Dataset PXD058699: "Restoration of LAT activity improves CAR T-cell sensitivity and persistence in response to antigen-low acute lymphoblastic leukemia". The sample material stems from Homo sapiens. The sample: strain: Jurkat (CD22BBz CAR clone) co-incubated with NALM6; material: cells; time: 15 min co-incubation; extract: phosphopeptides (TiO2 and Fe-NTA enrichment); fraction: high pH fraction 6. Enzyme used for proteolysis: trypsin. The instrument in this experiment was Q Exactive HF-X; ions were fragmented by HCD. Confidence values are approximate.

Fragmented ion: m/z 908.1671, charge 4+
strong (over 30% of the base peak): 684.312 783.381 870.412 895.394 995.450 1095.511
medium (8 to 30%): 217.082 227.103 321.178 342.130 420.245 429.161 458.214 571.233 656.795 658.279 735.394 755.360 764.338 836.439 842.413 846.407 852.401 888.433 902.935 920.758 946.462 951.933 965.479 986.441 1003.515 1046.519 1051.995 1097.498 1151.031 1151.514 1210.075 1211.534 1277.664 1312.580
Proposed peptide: DRWPEVSPEDTQSLSLSEES[+79.9663]PSKETSLDVSSK 80%; alternatively DRWPEVSPEDTQSLSLS[+79.9663]EESPSKETSLDVSSK 15%
Positional isomers that this scan does not fully resolve.
Taxon: Homo sapiens; Measured neutral mass: 3628.639 Da
Peak labels for the leading candidate: 217.082 int. DT, 227.103 int. PE, 321.178 y3, 342.130 int. PED, 420.245 y4, 429.161 int. SPED, 458.214 b3, 656.795 b11(2+), 684.312 b5, 735.394 y7, 764.338 b13(2+), 783.381 b6, 836.439 y8, 842.413 a7, 846.407 y16-98(2+), 852.401 b7-18, 870.412 b7, 895.394 y16(2+), 920.758 y25(3+), 946.462 y18-98(2+), 951.933 y17(2+), 965.479 y9, 986.441 y18-18(2+), 995.450 y18(2+), 1046.519 y20-98(2+), 1051.995 y19(2+), 1095.511 y20(2+), 1151.031 y21-17(2+), 1210.075 y22(2+), 1211.534 b10, 1277.664 y12, 1312.580 b11